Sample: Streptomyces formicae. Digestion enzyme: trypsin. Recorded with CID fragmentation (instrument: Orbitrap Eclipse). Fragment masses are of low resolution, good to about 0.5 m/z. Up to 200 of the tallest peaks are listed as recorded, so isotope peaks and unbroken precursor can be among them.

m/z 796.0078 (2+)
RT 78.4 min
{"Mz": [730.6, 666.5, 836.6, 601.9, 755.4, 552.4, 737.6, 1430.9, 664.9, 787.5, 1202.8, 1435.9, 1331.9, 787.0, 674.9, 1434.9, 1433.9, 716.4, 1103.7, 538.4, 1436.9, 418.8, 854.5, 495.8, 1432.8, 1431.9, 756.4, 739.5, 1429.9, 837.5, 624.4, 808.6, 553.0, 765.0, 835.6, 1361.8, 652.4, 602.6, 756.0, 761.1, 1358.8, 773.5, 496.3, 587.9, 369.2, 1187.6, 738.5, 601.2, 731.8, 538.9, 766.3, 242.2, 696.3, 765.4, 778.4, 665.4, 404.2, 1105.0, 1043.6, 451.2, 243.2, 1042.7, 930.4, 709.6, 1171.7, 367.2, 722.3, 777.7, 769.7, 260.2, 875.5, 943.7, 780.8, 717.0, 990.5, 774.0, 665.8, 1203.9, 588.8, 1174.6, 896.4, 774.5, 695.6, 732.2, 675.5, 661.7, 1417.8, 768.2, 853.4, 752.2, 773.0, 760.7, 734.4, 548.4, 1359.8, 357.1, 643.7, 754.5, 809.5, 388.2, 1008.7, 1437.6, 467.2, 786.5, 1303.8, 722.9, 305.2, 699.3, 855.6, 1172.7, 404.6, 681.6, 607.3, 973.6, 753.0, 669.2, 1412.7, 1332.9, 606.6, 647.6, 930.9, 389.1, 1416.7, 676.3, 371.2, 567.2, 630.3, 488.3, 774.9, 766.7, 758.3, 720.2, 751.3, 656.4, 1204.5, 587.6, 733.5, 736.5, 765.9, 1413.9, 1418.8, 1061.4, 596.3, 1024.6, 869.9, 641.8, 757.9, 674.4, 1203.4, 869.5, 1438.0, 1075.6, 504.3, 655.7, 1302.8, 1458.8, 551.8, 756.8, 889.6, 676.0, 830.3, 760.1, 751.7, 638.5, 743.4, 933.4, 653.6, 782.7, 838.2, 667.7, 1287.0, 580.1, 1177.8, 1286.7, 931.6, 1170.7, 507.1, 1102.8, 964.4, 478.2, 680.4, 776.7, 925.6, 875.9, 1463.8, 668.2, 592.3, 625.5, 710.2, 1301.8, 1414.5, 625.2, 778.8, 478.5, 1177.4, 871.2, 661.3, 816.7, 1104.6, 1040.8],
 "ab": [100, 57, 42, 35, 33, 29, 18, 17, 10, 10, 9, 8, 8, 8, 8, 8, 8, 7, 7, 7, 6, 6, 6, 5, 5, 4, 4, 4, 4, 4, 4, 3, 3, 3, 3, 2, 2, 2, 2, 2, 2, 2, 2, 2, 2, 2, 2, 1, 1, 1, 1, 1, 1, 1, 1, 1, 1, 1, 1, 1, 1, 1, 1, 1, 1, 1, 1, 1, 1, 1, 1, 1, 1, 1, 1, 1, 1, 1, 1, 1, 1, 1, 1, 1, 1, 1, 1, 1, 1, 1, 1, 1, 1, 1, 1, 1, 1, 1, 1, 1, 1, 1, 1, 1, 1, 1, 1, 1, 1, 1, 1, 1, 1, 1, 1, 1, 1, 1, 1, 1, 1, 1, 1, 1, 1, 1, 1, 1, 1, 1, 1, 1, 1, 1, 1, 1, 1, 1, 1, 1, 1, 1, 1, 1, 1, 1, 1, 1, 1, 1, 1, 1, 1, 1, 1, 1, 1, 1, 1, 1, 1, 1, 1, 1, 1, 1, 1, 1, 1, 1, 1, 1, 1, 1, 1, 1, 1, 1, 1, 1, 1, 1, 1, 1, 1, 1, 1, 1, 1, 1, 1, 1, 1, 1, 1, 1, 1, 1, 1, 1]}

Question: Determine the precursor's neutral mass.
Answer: 1590.001 Da. Working: subtract the proton mass 1.00728 from the m/z, then multiply by 2.

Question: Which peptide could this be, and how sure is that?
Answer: [+304.2071]-K[+304.2071]VPGIVEQL
Assignment confidence: 99%
Other contenders: none

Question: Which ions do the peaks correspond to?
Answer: 495.8 -> b4(2+), 552.4 -> b5(2+), 601.9 -> b6(2+), 666.5 -> b7(2+), 730.6 -> b8(2+), 737.6 -> b1, 738.5 -> b1 13C, 755.4 -> y7, 787.0 -> precursor-H2O(2+), 808.6 -> a2, 836.6 -> b2, 854.5 -> y8, 855.6 -> y8 13C, 1103.7 -> b5, 1104.6 -> b5 13C, 1202.8 -> b6, 1331.9 -> b7, 1332.9 -> b7 13C

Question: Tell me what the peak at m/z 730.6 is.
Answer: The ion observed at m/z 730.6 is b8(2+). It represents the first 8 residues (KVPGIVEQ), charge 2+.

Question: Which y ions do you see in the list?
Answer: y7 and y8.